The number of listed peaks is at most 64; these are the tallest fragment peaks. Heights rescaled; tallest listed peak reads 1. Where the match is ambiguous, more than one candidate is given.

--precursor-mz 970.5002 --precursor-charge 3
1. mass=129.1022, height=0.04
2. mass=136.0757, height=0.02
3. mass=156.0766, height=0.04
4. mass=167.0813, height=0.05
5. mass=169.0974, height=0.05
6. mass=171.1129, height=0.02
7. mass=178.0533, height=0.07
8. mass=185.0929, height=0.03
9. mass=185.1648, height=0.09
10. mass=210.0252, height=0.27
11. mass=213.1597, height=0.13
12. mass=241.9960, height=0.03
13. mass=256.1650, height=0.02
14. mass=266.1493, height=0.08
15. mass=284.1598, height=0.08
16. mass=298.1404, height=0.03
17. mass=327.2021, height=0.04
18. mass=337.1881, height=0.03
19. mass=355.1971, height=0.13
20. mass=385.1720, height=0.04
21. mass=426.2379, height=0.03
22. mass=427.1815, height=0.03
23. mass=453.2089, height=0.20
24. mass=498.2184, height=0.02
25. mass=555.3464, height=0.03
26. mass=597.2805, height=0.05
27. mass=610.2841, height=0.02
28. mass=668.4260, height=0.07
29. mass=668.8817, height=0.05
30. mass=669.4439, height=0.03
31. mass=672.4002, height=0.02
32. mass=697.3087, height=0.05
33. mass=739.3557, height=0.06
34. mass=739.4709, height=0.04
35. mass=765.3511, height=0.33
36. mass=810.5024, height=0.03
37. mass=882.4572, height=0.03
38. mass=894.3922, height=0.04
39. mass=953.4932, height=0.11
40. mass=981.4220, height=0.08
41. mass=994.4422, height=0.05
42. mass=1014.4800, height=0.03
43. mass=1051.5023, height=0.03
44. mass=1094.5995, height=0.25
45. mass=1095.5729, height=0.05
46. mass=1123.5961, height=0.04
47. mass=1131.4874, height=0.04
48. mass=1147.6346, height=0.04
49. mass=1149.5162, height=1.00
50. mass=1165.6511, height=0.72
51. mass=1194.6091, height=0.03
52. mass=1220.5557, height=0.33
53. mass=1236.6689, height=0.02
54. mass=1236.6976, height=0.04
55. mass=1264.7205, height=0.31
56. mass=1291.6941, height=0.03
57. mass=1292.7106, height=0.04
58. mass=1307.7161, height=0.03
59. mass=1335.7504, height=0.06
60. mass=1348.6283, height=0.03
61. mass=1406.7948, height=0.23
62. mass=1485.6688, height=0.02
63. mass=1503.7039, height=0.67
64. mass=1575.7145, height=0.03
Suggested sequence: VIVDKLPAEEAVAAPSVAPASEPSQPEAH 99%
PTMs: none | Intensity explained: 77% | Cleavages seen: 15 of 28 | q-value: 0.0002 | Source protein: Hyaluronan/mRNA-binding protein domain-containing protein (ACA1_170230, L8HGK1) | Position in protein: 66-94 | Protein's organism: Acanthamoeba castellanii | Precursor neutral mass: 2908.479 Da
Annotation: [(156.0766, "y1"), (453.2089, "y4"), (765.3511, "y7"), (894.3922, "y8"), (981.4220, "y9"), (1149.5162, "y11"), (1220.5557, "y12"), (1503.7039, "y15"), (213.1597, "b2"), (555.3464, "b5"), (668.4260, "b6"), (1094.5995, "b10"), (1165.6511, "b11"), (1264.7205, "b12"), (1335.7504, "b13"), (1406.7948, "b14"), (1147.6346, "b11-H2O"), (185.1648, "a2"), (167.0813, "int. PS-H2O"), (169.0974, "int. PA"), (171.1129, "int. AV"), (185.0929, "int. PS"), (266.1493, "int. PSV-H2O"), (284.1598, "int. PSV"), (298.1404, "int. PAE"), (355.1971, "int. APSV"), (385.1720, "int. PASE"), (427.1815, "int. PAEE"), (498.2184, "int. PAEEA"), (610.2841, "int. PSQPEA")]

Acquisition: Sample source (organism): Acanthamoeba castellanii str. Neff. The sample: strain: Neff; material: purified mature cyst walls. The digesting enzyme was trypsin.